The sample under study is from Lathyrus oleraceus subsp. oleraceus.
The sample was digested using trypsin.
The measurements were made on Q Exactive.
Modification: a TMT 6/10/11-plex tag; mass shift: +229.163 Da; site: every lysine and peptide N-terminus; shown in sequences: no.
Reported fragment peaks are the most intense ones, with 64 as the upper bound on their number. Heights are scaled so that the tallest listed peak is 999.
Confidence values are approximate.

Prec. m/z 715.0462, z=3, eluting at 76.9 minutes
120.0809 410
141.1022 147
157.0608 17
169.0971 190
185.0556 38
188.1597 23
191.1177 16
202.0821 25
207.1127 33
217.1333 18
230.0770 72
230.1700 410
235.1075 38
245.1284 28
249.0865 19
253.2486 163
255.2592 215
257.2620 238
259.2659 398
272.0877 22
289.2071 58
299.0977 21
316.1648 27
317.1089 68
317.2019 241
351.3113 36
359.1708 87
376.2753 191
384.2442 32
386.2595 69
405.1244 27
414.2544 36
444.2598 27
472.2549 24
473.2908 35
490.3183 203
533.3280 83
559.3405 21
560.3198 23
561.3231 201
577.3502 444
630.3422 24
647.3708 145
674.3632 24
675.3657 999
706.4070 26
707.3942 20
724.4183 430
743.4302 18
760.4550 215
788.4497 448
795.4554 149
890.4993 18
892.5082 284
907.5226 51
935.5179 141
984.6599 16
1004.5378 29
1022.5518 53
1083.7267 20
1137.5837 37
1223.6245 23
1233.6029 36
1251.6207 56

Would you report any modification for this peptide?
Yes: deamidation on N8.

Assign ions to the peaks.
376.28  y1 +K
490.32  y2 +N
577.35  y3 +S
724.42  y4 +F
795.46  y5 +A
892.51  y6 +P
317.20  b1 +S
414.25  b2 +P
561.32  b3 +F
675.37  b4 +N
788.45  b5 +I
935.52  b6 +F
1022.55  b7 +S
1137.58  b8 +N[+0.9840]
1251.62  b9 +N
473.29  y2-NH3
559.34  y3-H2O
560.32  y3-NH3
706.41  y4-H2O
707.39  y4-NH3
1004.54  b7-H2O
1233.60  b9-H2O
289.21  a1
386.26  a2
533.33  a3
647.37  a4
760.46  a5
907.52  a6
1223.62  a9
141.10  int(PA-CO)
169.10  int(PA)
202.08  int(SN)
207.11  int(FS-CO)
217.13  int(PF-CO)
230.08  int(N[+0.9840]N)
235.11  int(FS)
245.13  int(PF)
299.10  int(SN[+0.9840]N-H2O)
316.16  int(PAF)
317.11  int(SN[+0.9840]N)
359.17  int(PFN)
472.25  int(PFNI)
120.08  imm. F
230.17  intact tag

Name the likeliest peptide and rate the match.
* SPFNIFSN[+0.9840]NPAFSNK [0.85]
* SPFNIFSNN[+0.9840]PAFSNK [0.15]